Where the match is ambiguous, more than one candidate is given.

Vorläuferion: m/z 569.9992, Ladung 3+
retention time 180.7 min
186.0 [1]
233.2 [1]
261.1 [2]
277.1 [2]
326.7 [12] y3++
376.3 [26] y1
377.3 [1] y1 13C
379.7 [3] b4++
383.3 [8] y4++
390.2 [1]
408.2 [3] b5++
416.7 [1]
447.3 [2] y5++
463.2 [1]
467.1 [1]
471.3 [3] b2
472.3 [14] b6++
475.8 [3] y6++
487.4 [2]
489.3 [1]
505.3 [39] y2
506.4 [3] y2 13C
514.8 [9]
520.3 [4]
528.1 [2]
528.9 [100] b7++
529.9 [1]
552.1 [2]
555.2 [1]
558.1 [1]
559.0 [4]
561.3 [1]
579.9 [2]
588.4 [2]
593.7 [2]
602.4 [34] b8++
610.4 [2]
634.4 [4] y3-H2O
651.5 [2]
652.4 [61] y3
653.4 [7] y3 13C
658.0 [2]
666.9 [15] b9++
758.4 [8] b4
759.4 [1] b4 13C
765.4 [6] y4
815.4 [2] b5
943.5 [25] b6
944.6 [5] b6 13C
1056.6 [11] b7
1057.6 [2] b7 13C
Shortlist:
- [TMT6plex]-LQTWGQIFEK[TMT6plex] | high
Modified residues: a TMT 6/10/11-plex tag on the N-terminus and a TMT 6/10/11-plex tag on K10
Formula: C75[13C]8H128N16[15N]2O20
Mass error: -0.2 ppm
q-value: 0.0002
Protein match: KICSTOR subunit 2 (KICS2, Q96MD2)
Location: 223-232
Taxon: Homo sapiens
Observed mass: 1706.976 Da
Residues whose order the peaks leave open: L1-Q2, T3-W4

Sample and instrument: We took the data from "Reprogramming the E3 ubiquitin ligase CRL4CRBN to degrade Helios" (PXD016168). Organism of origin: Homo sapiens. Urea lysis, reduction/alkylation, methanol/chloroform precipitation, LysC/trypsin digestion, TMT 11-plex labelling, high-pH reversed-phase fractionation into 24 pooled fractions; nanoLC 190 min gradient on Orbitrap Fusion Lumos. Experimental condition: run type: fraction series; strain: Jurkat; material: cells; health: T-cell acute lymphoblastic leukemia cell line; time: 4 hours; tmt channels: vehicle (DMSO) x3, ALV1 1 µM, ALV2 1 µM; fraction: 5. Protease: trypsin. Measured on Orbitrap Fusion Lumos (CID). Fragment tolerance: 0.5 m/z.